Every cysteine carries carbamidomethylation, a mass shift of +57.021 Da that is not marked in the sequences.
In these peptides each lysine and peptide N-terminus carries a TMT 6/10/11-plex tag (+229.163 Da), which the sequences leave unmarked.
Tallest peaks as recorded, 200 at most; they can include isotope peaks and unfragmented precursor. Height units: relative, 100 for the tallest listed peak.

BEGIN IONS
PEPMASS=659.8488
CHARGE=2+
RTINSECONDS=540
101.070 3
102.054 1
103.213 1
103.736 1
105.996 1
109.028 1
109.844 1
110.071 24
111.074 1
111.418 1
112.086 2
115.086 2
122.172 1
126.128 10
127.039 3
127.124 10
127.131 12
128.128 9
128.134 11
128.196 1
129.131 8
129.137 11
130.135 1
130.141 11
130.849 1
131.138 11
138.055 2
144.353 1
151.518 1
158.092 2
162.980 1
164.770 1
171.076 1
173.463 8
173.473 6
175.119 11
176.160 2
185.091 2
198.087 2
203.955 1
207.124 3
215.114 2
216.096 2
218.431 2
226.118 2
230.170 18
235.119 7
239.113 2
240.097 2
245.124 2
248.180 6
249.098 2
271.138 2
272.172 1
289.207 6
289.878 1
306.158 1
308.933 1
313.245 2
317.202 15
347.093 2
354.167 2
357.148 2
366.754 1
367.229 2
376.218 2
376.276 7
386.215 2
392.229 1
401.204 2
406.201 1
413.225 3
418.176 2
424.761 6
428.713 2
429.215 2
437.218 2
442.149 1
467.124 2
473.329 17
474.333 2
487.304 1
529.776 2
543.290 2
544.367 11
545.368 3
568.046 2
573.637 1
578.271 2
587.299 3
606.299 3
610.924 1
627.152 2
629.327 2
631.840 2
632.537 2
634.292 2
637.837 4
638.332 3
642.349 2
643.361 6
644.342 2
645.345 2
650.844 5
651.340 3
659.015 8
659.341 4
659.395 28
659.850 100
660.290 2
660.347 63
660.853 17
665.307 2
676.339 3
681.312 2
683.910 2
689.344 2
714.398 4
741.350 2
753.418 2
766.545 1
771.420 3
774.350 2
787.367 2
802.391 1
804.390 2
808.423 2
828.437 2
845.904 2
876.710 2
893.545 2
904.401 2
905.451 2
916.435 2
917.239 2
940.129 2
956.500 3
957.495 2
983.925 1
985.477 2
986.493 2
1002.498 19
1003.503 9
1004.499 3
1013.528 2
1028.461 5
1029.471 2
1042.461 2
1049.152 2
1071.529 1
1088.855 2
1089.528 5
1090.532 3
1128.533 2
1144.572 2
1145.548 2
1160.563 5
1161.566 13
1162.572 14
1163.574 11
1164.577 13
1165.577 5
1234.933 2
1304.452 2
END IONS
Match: SPTQAGGQTSR
Conf.: 0.99
PTMs: only the fixed ones; Molecular formula: C50[13C]4H92N17[15N]O20; Calculated monoisotopic mass: 1317.6840 Da; Error: -0.7 ppm; Intensity explained: 52%; Cleavages seen: 9 of 10; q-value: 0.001; Order taken from the database: T9-S10
Peak labels:
mz,ion
175.119,y1
676.339,y7
804.390,y8
905.451,y9
1002.498,y10
317.202,b1
643.361,b4
714.398,b5
771.420,b6
828.437,b7
956.500,b8
1144.572,b10
158.092,y1-NH3
245.124,y2-NH3
787.367,y8-NH3
985.477,y10-NH3
289.207,a1
487.304,a3
650.844,prec-H2O 2+
659.850,prec 2+
101.070,Q immonium
112.086,R-NH3 immonium
230.170,intact tag
126.128,reporter
127.124,reporter
127.131,reporter
128.128,reporter
128.134,reporter
129.131,reporter
129.137,reporter
130.135,reporter
130.141,reporter
131.138,reporter
651.340,prec-H2O 2+ M+1
660.347,prec 2+ M+1
660.853,prec 2+ M+2
1003.503,y10 M+1
1004.499,y10 M+2

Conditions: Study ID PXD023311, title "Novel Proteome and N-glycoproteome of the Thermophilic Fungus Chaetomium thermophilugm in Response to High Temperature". The sample material stems from Thermochaetoides thermophila. Experimental condition: strain: CGMCC 3.17990; material: mycelium; medium: CCM medium; time: 3 days growth; temperature: 30, 50 and 55 °C mixed in one TMT set; fraction: 4. Cleaved with trypsin. Acquired on Q Exactive Plus with HCD.